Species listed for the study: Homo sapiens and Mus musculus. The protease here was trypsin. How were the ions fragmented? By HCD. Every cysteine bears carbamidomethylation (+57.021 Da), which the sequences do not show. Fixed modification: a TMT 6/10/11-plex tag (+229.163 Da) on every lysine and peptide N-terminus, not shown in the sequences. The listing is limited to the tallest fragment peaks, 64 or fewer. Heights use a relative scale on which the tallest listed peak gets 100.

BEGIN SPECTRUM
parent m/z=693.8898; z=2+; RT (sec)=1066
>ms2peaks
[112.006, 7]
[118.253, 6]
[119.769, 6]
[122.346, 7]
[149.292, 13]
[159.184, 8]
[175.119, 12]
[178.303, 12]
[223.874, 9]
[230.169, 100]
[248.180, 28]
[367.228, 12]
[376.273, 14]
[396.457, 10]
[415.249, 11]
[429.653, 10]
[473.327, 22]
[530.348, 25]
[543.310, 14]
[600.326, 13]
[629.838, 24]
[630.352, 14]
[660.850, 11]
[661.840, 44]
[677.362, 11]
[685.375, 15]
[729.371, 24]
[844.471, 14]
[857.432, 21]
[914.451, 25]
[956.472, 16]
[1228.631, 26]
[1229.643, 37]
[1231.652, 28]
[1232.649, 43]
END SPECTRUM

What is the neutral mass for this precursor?
Subtract 1.00728 from the m/z and multiply the result by 2: 1385.765 Da.

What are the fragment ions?
ion	m/z
y(1) +K	376.273
y(2) +P	473.327
y(3) +G	530.348
y(6) +GEQ	844.471
b(2) +GQ	415.249
b(3) +Q	543.310
b(4) +G	600.326
b(5) +E	729.371
b(6) +Q	857.432
b(7) +G	914.451
parent-NH3^2	685.375
cleaved tag	230.169

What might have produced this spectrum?
GQQGEQGPK
Confidence: 0.99

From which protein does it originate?
Collagen alpha-1(XIV) chain (Col14a1, Q80X19, Mus musculus), residues 1478 to 1486.

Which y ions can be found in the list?
y1, y2, y3 and y6.